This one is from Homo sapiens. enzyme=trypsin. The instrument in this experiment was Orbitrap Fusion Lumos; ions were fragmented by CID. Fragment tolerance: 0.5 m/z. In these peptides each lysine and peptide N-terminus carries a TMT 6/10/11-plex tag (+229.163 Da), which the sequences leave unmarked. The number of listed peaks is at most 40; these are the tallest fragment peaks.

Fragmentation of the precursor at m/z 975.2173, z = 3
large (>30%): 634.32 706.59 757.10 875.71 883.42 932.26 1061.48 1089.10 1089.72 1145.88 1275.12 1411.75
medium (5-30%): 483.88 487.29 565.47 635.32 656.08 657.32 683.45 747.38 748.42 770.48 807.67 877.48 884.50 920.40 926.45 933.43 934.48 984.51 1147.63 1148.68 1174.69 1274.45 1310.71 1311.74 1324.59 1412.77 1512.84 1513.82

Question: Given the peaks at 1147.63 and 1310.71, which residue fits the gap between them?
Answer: The residue matching the gap of 163.08 is tyrosine (Y), residue mass 163.06.

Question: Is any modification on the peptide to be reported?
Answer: No modification to report.

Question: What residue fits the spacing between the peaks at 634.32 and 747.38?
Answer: The two peaks differ by 113.06; this matches leucine or isoleucine (L/I), residue mass 113.08.

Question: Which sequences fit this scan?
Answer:
#1 AGADIIITYYTPQLLQWLKEE, near certain

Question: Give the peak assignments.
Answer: 883.42 = b7, 1061.48 = y6, 1145.88 = b18^2, 875.71 = b14^2, 1089.10 = b17^2, 757.10 = y10^2, 1411.75 = b11, 706.59 = b11^2, 634.32 = y3, 932.26 = b15^2, 1412.77 = b11 13C, 1512.84 = y10, 1324.59 = b19^2, 656.08 = b10^2, 747.38 = y4, 1310.71 = b10, 1513.82 = y10 13C, 1147.63 = b9, 1174.69 = y7, 748.42 = y4 13C, 807.67 = y11^2, 884.50 = b7 13C, 770.48 = b6, 635.32 = y3 13C, 1311.74 = b10 13C, 984.51 = b8, 1148.68 = b9 13C

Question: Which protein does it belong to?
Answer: Delta-aminolevulinic acid dehydratase (ALAD, P13716), residues 310 to 330.

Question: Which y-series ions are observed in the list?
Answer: y3, y4, y6, y7, y10 and y11.